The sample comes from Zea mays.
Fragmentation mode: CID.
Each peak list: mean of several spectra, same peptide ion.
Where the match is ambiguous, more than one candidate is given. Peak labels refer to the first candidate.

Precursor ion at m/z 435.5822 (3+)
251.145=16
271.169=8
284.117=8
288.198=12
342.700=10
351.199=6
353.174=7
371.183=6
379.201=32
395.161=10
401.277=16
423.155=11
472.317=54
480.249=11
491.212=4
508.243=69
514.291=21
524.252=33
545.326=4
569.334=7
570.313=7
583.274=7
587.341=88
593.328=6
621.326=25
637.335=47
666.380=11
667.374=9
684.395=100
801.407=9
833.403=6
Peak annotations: y2 +LR 288.198 | y3 +I 401.277 | y4 +A 472.317 | y5 +D 587.341 | y6 +P 684.395 | y6 2+ 342.700 | b2 +LH 251.145 | b3 +Q 379.201 | b4 +E 508.243 | b5 +L 621.326 | b7 +PD 833.403 | y2-NH3 271.169 | y5-H2O 569.334 | y5-NH3 570.313 | y6-H2O 666.380 | b4-NH3 491.212 | a4 480.249 | a5 593.328 | int PDA 284.117 | int QEL-H2O 353.174 | int QEL 371.183 | int HQE 395.161 | y6-H2O 13C 667.374
Peptide matches: {"LHQELPDAILR": "confident, 99%"}
Explained intensity: 79%
Cleavages seen: 8 of 10
Residues whose order the peaks leave open: L1-H2, L10-R11